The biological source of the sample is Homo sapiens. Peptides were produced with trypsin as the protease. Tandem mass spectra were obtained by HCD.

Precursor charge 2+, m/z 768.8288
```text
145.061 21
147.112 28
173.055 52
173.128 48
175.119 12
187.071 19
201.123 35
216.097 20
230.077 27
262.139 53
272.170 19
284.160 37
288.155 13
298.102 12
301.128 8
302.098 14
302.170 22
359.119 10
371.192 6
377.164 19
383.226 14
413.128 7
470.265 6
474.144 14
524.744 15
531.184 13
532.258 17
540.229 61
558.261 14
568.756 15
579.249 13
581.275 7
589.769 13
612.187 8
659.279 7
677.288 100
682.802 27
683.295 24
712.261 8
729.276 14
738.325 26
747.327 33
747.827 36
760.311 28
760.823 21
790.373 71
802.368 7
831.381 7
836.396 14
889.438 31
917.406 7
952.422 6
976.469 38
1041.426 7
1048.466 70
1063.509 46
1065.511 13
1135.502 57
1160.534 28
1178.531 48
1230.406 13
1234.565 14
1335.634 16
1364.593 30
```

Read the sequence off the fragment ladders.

At charge 2+, a precursor m/z of 768.8288 gives a neutral mass of 1535.643 Da.

y series, read from the C-terminus, beginning at water plus a proton (19.018):
y1 147.112: +128.094 = K
y2 262.139: +115.027 = D
y3 377.164: +115.025 = D
y4 540.229: +163.065 = Y
y5 677.288: +137.059 = H
y6 790.373: +113.085 = L/I
y7 889.438: +99.065 = V
y8 976.469: +87.031 = S
y9 1063.509: +87.040 = S
y10 1178.531: +115.022 = D
y? 1364.593: +186.062 = a gap that may be W, or A + D, or E + G (this step gives no order)
Going from the last y ion to the whole peptide (MH+): 172.06 = a gap that may be D + G (this step gives no order)

b series, N-terminal end first, starting from the mass of a proton (1.007):
b? 173.055: +172.048 = a gap that may be D + G (this step gives no order)
b? 230.077: +57.022 = G
b? 359.119: +129.042 = E
b? 474.144: +115.025 = D

Partial sequence: [172.048]GEDSSVLHYDDK. L = Leu or Ile.

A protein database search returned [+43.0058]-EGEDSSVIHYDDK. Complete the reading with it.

172.048 Da is [+43.0058]-E, whose residues add up to 172.048.
Calculated mass 1535.638 Da; observed 1535.643 Da.

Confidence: 99%
Fragment matches: y5 (677.288); y6 (790.373); y4 (540.229); y2 (262.139); b1 (173.055); y10 (1178.531); y9 (1063.509); y8 (976.469); y7 (889.438); y12 (1364.593); y1 (147.112); precursor-NH3^2 (760.311); b2 (230.077); y12^2 (682.802); a1 (145.061); GE internal (187.071); y3 (377.164); y9^2 (532.258); GED internal (302.098); b4 (474.144); y10^2 (589.769); HYDD internal (531.184); b3 (359.119); HY internal (301.128); y5-H2O (659.279)